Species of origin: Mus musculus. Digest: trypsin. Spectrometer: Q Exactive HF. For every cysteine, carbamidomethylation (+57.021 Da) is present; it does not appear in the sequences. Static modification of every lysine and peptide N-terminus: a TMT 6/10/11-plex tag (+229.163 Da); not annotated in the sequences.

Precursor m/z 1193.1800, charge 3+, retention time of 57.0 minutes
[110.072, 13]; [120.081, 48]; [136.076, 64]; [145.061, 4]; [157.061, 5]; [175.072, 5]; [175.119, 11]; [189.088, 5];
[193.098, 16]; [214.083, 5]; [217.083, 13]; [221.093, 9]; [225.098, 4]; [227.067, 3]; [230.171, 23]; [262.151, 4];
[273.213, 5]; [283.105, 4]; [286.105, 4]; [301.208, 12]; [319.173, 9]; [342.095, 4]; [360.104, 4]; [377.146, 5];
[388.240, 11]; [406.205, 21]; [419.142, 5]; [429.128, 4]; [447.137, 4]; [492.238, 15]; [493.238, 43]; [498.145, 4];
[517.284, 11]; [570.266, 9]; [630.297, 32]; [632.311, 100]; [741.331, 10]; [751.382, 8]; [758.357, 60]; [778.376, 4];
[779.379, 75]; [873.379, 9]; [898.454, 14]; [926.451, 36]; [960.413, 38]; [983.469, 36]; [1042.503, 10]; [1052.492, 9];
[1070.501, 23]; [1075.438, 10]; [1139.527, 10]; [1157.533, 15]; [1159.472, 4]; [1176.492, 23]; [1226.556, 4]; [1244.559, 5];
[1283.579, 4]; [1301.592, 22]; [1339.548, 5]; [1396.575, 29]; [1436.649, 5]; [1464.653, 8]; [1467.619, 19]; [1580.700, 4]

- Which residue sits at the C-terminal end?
  Arginine, symbol R.

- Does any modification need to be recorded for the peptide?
  None to report.

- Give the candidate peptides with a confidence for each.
    ASEDFFGSSSGYSSEDDLAGYTDSDQHSSGSR | 99%

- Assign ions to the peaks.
  632.311 is b4; 779.379 is b5; 136.076 is imm(Y); 758.357 is y7; 120.081 is imm(F); 493.238 is y5; 960.413 is y9; 926.451 is b6; 983.469 is b7; 630.297 is y6; 1396.575 is y13; 230.171 is intact tag; 1176.492 is y11; 1070.501 is b8; 1301.592 is b11; 406.205 is y4; 1467.619 is y14; 193.098 is internal GY-CO; 1157.533 is b9; 898.454 is a6; 217.083 is internal SE; 110.072 is imm(H); 301.208 is b1; 388.240 is b2; 517.284 is b3; 175.119 is y1; 1075.438 is y10; 1139.527 is b9-H2O; 1042.503 is a8; 741.331 is y7-NH3; 319.173 is y3; 1052.492 is b8-H2O; 873.379 is y8; 221.093 is internal GY; 1464.653 is b12; 751.382 is a5; 175.072 is internal SS; 1339.548 is y12; 1244.559 is b10; 157.061 is internal SS-H2O; 189.088 is internal SE-CO; 1436.649 is a12; 419.142 is internal SSED; 273.213 is a1; 1283.579 is b11-H2O; 447.137 is internal SEDD; 145.061 is internal GS; 225.098 is internal HS; 1226.556 is b10-H2O; 262.151 is y2; 342.095 is internal EDD-H2O; 1159.472 is y11-NH3; 1580.700 is y15; 360.104 is internal EDD

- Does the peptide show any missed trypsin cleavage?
  No.